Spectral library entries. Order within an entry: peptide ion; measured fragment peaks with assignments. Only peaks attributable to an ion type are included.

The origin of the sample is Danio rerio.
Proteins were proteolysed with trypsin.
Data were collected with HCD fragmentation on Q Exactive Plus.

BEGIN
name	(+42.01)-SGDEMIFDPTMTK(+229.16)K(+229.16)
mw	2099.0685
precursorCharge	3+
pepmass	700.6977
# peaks
102.054 (0.076) [a1]
120.080 (0.084) [Imm-F]
145.060 (0.030) [GD-28 internal]
169.059 (0.050) [b2-18]
173.054 (0.069) [GD internal]
199.106 (0.031) [PT internal]
230.168 (0.207) [whole tag]
245.075 (0.090) [DE internal]
274.101 (0.033) [a3]
284.085 (0.085) [b3-18]
302.095 (0.392) [b3]
376.272 (0.259) [y1]
413.126 (0.106) [b4-18]
417.791 (0.039) [y3(2+)]
431.137 (0.385) [b4]
483.309 (0.043) [y4(2+)]
533.834 (0.027) [y5(2+)]
562.176 (0.084) [b5]
573.355 (0.027) [y6-18(2+)]
582.359 (1.000) [y6(2+)]
639.872 (0.182) [y7(2+)]
713.406 (0.385) [y8(2+)]
769.947 (0.140) [y9(2+)]
835.469 (0.045) [y10(2+)]
END
Probability correct: 99%